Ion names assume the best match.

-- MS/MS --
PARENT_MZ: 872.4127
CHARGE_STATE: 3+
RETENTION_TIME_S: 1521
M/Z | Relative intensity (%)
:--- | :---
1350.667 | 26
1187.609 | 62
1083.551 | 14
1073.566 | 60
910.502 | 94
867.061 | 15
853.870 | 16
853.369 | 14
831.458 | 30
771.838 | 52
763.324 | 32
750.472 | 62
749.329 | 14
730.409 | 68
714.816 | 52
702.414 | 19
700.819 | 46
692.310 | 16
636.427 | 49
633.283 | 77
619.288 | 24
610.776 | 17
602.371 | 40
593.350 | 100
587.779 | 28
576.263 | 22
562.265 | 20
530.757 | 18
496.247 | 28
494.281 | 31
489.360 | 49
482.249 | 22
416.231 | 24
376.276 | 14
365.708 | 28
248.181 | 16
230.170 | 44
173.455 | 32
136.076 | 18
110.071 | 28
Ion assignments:
- y(2) +K[TMT6plex]L, 489.360
- y(3) +F, 636.427
- y(4) +N, 750.472
- y(5) +C[Carbamidomethyl], 910.502
- y(6) +Y, 1073.566
- y(7) +N, 1187.609
- y(8) +Y, 1350.667
- b(2) +[TMT6plex]-TY, 494.281
- b(3) +V, 593.350
- b(4) +H, 730.409
- b(4)^2, 365.708
- b(5) +T, 831.458
- b(5)^2, 416.231
- b(6)^2 +C[Carbamidomethyl], 496.247
- b(7)^2 +C[Carbamidomethyl], 576.263
- b(8)^2 +N, 633.283
- b(9)^2 +Y, 714.816
- b(10)^2 +N, 771.838
- b(11)^2 +Y, 853.369
- b(10)-NH3^2, 763.324
- a(4), 702.414
- immonium H, 110.071
- immonium Y, 136.076
- tag ion, 230.170
- b(11)^2 13C, 853.870
Candidate: [TMT6plex]-TYVHTC[Carbamidomethyl]C[Carbamidomethyl]NYNYC[Carbamidomethyl]NFK[TMT6plex]L (prob. 0.99)
PTMs: a TMT 6/10/11-plex tag on the N-terminus, carbamidomethylation on C6, carbamidomethylation on C7, carbamidomethylation on C12 and a TMT 6/10/11-plex tag on K15 | Elemental formula: C110[13C]8H173N27[15N]2O32S3 | Monoisotopic mass: 2614.2173 Da | Mass error: -0.4 ppm | Matched intensity: 76% | Bond coverage: 13 of 15 | Protein: Prostate and testis expressed protein 3 (PATE3, B3GLJ2) | Position in protein: 83-98 | Measured neutral mass: 2614.216 Da

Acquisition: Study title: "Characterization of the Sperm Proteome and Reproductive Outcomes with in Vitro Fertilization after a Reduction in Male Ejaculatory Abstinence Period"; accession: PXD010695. The specimen is from Homo sapiens. Recorded for this sample: material: sperm from semen; clinical group: normal. Enzymatic digestion was performed using trypsin. Tandem mass spectra were obtained on Orbitrap Fusion by means of HCD fragmentation.